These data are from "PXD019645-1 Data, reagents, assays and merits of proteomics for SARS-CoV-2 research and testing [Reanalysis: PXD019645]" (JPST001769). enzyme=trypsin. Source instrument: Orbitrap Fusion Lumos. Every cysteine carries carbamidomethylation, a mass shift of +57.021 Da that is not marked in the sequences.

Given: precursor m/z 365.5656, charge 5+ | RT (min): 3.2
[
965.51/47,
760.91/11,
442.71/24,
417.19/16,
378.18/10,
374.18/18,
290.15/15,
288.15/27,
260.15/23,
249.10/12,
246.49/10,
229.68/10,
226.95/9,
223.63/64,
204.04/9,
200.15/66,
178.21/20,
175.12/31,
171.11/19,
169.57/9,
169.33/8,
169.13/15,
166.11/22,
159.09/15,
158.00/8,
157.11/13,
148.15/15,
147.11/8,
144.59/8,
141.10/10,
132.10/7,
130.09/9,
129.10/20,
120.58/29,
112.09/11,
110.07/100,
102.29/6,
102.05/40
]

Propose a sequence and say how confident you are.
RMEEEQHHWDDRR [firm]

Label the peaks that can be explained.
E immonium 102.05, H immonium 110.07, R-NH3 immonium 112.09, y1-H2O 157.11, W immonium 159.09, y2++ 166.11, y1 175.12, y3++ 223.63, a2 260.15, b2 288.15, y5++ 374.18, b3 417.19, y6++ 442.71

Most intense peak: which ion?
The signal at m/z 110.07 is annotated H immonium: the immonium ion of histidine.

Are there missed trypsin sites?
2, on the C-terminal side of R1 and R12.

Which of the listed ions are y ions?
y1, y2, y3, y5 and y6.

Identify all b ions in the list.
b2 and b3.